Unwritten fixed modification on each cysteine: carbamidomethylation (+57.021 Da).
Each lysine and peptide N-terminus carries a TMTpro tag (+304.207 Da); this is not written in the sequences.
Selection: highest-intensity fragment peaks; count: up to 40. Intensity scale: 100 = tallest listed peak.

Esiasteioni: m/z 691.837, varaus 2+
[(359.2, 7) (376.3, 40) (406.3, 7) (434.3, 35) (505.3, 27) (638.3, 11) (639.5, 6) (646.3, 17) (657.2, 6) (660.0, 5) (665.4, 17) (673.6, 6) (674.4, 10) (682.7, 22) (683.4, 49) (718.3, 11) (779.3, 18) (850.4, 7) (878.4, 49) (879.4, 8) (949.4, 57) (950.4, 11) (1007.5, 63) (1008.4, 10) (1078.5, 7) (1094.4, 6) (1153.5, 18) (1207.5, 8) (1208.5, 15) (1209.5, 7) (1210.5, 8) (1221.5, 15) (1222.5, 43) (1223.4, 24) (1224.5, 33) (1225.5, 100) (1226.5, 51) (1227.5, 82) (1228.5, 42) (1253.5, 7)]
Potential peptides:
#1 EACNVESNR (prob. 0.99)
Modified residues: only the fixed ones; Backbone bonds with an ion: 7 of 8; Protein: Protein diaphanous homolog 3 (DIAPH3, Q9NSV4); Measured neutral mass: 1381.659 Da; Order taken from the database: V5-E6
Interpreted peaks:
359.2,y3-17
376.3,y3
406.3,a1
434.3,b1
505.3,b2 or y4
665.4,b3
682.7,p-18^2+
718.3,y6
779.3,b4
850.4,a5
878.4,y7
879.4,y7 iso1
949.4,y8
950.4,y8 iso1
1007.5,b6
1008.4,b6 iso1
1094.4,b7
1208.5,b8
1209.5,b8 iso1

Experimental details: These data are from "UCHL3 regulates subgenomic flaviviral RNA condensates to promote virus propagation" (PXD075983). Sample from Homo sapiens. Sample conditions: strain: HEK293; material: streptavidin pulldown of cell lysate; extract: biotinylated proteins (BASU proximity labelling, streptavidin enrichment); mixed conditions: ZIKV sfRNA-BoxB or control RNA motif, Zika virus or mock infection. Digest: trypsin. How were the spectra acquired? On Q Exactive HF, using CID. The fragment scans are low resolution (about ±0.5 m/z).